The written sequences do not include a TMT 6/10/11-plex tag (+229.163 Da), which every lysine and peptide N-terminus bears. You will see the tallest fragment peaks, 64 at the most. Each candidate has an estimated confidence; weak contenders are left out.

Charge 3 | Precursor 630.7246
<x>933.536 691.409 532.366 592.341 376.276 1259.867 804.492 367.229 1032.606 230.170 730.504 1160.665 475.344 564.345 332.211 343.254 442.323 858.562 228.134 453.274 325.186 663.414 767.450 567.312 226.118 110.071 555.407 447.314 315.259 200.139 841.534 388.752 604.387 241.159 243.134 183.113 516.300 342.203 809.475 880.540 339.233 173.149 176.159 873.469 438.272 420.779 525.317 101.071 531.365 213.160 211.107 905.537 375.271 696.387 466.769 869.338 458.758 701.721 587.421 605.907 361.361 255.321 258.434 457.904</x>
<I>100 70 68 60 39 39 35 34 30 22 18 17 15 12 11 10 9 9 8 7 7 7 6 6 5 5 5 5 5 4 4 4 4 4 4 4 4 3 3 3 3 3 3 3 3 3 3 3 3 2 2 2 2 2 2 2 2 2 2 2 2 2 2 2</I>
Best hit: HPQVLEVQVVGVK, probability 99%
Mods: only the fixed ones; Precursor error: +0.8 ppm; Intensity explained: 79%; Bond coverage: 10 of 12; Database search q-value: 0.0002; Precursor neutral mass: 1889.152 Da; Stretches of unproven order: P2-Q3
Assignments: {"101.071": "imm. Q", "110.071": "imm. H", "200.139": "internal-QV-28", "213.160": "internal-VL", "226.118": "internal-PQ", "228.134": "internal-QV", "230.170": "intact tag", "243.134": "internal-LE", "325.186": "internal-PQV", "339.233": "a1", "342.203": "internal-VLE", "367.229": "b1", "376.276": "y1", "438.272": "internal-PQVL", "458.758": "b6-17^2", "475.344": "y2", "532.366": "y3", "564.345": "a3", "567.312": "internal-PQVLE", "592.341": "b3", "663.414": "a4", "691.409": "b4", "730.504": "y5", "804.492": "b5", "841.534": "y6-17", "858.562": "y6", "905.537": "a6", "933.536": "b6", "1032.606": "b7", "1160.665": "b8"}

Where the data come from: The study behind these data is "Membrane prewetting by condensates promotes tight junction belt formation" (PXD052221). Species sampled: Canis lupus familiaris. The sample: strain: MDCK-II. The peptides result from digestion with trypsin. Source instrument: Orbitrap Fusion Lumos.